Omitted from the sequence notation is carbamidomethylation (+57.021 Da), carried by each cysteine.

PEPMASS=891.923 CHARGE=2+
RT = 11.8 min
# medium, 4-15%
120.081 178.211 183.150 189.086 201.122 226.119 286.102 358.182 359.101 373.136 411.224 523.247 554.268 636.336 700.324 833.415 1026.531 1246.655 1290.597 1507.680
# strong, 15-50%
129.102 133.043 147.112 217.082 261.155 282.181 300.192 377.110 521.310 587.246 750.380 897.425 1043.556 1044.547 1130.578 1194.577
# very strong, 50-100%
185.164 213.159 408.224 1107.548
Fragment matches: y1 at 147.112, y2 at 261.155, y3 at 408.224, y4 at 521.310, y5 at 636.336, y6 at 750.380, y7 at 897.425, y9 at 1107.548, y10 at 1194.577, b2 at 213.159, b3 at 300.192, y1-H2O at 129.102, y7-CH4SO at 833.415, y9-CH4SO at 1043.556, y10-CH4SO at 1130.578, b3-H2O at 282.181, b4-H2O at 411.224, a2 at 185.164, int. SE-CO at 189.086, int. LS at 201.122, int. SE at 217.082, int. PLM[Oxidation] at 358.182, int. SEC-H2O at 359.101, int. SEC at 377.110, int. PLM[Oxidation]ND at 587.246, immonium F at 120.081, immonium C(cam) at 133.043
Leading candidate: VLSECSPLM[Oxidation]NDIFNK
Confidence: 99%
Modified residues: oxidation on M9
Molecular formula: C76H123N19O26S2
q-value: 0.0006
Order not shown by the fragments: V1-L2, E4-C5, P7-L8

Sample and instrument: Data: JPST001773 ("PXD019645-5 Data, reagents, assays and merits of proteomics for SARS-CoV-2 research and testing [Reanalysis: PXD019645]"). Digestion: trypsin. Measurements were performed with Orbitrap Fusion Lumos as the instrument.